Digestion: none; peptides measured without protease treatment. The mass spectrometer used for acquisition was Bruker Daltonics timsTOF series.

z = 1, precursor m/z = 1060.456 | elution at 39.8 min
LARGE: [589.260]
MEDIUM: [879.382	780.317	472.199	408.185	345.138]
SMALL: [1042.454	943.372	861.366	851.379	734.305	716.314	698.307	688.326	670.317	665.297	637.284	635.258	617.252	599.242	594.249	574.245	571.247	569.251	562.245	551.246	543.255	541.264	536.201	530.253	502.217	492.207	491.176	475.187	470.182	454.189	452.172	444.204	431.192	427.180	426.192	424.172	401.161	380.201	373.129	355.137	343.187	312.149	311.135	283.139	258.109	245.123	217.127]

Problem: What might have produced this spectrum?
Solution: GEADVPFYY
Confidence: 99%
Not ruled out: n/a

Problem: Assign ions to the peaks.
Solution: {"y4": 589.260, "internal PFY": 408.185, "b5": 472.199, "b8": 879.382, "y2": 345.138, "b4": 373.129, "y5": 688.326, "a5": 444.204, "b7": 716.314, "a8": 851.379, "y3": 492.207, "internal PF": 245.123, "b5-H2O": 454.189, "internal FY": 311.135, "y4-H2O": 571.247, "internal PF-CO": 217.127, "b8-H2O": 861.366, "precursor-H2O": 1042.454, "internal FY-CO": 283.139, "b6": 569.251, "internal DVP": 312.149, "b3": 258.109, "b7-H2O": 698.307, "a6": 541.264, "b6-H2O": 551.246}